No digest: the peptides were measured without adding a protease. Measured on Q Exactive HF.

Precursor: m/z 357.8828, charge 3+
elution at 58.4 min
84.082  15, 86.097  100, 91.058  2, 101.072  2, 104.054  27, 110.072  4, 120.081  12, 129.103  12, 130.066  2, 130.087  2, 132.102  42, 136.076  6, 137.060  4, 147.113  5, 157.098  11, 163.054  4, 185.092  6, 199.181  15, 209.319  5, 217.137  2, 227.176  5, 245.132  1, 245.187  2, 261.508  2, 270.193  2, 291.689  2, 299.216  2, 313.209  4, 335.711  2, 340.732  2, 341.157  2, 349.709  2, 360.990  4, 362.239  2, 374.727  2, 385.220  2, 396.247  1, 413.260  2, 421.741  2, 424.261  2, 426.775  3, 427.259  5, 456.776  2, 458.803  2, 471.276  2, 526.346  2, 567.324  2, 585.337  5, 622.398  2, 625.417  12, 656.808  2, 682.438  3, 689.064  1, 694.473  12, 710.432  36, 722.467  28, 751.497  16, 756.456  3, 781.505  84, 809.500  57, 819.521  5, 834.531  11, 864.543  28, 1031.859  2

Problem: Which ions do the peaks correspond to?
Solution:
132.102 y1
185.092 b2
157.098 b3 2+
291.689 b5 2+
710.432 b6
809.500 b7
245.132 y2-H2O
396.247 b7-H2O 2+
682.438 a6
781.505 a7
270.193 LR internal
526.346 KLRQ internal
722.467 PKLRQV internal
84.082 Imm-K-NH3
86.097 Imm-L/I
101.072 Imm-Q
104.054 Imm-M

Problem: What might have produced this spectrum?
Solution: SPKLRQVML, probability 0.99

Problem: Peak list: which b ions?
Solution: b2, b3, b5, b6 and b7.

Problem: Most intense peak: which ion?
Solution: The annotation at m/z 86.097 is Imm-L/I, which stands for the immonium ion of leucine or isoleucine.

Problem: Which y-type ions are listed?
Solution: y1.